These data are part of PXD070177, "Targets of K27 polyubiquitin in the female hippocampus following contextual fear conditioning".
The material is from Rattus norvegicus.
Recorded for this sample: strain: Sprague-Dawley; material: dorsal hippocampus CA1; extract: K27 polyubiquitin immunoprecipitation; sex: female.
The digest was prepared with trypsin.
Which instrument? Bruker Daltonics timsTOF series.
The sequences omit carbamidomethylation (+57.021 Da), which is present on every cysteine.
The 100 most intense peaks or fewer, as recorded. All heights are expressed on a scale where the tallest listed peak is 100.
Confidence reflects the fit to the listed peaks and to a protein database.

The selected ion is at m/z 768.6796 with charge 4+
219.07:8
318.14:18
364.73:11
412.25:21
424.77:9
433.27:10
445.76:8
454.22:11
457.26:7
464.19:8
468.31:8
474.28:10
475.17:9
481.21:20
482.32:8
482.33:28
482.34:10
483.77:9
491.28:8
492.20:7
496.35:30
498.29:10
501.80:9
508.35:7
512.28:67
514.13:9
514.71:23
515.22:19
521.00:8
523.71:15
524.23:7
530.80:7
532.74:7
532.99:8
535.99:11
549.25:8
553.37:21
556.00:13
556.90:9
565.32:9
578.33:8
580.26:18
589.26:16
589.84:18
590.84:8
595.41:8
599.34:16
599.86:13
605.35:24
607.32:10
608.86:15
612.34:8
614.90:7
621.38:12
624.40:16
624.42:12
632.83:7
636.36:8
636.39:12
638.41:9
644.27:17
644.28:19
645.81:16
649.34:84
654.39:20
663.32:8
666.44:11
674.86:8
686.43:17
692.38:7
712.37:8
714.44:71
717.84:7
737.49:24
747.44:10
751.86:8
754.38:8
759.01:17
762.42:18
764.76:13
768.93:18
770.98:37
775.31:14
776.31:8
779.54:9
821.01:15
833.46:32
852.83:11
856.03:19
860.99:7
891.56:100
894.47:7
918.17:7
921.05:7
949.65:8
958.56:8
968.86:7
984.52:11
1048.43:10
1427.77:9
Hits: {"AM[Oxidation]VYYMSTTIIAAVLGVILVLAIHPGNPK": "strong"}
Modifications: oxidation on M2; Formula: C143H235N33O37S2; Cleavages seen: 13 of 28; Order not fixed by the main ion series: A1-V3, S7-I11, A13-V14, G16-V17, I18-L21, P25-K29
Annotated peaks: 318.14 b3 | 481.21 b4 | 512.28 y5 | 636.39 y12++ | 644.28 b5 | 649.34 y6 | 714.44 y14++ | 762.42 y7 | 770.98 y15++ | 775.31 b6 | 776.31 b6 13C | 833.46 y8 | 856.03 y17++ | 891.56 y18++